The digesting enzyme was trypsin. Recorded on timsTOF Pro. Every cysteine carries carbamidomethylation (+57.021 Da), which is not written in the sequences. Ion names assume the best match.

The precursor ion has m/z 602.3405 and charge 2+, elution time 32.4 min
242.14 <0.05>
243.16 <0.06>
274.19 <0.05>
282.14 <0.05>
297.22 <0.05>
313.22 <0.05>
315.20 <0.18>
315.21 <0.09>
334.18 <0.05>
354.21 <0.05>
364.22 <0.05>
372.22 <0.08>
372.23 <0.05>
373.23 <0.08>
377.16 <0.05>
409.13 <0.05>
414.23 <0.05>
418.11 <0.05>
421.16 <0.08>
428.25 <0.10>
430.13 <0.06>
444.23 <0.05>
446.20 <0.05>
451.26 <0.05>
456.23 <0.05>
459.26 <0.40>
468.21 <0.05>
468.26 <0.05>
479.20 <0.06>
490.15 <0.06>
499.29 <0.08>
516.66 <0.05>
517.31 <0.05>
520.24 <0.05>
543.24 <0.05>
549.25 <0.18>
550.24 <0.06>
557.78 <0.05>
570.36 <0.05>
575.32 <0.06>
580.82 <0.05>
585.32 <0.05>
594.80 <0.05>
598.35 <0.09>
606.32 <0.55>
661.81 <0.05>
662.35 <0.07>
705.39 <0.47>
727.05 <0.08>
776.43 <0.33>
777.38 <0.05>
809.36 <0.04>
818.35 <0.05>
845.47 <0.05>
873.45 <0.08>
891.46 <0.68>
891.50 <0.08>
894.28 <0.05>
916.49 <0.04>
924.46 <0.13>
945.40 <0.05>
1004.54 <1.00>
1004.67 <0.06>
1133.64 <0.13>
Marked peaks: 313.22 -> b3, 315.20 -> y3, 354.21 -> y4-H2O, 372.22 -> y4, 428.25 -> b4, 459.26 -> y5, 499.29 -> b5, 570.36 -> a6, 598.35 -> b6, 606.32 -> y6, 705.39 -> y7, 776.43 -> y8, 873.45 -> y9-H2O, 891.46 -> y9, 1004.54 -> y10
Call: AKLDAVFSGPAK 0.99
Molecular formula: C55H90N14O16
Precursor error: +0.4 ppm
Matched intensity: 59%
Bond coverage: 8 of 11
Precursor neutral mass: 1202.666 Da
Order not shown by the fragments: A1-K2, P10-K12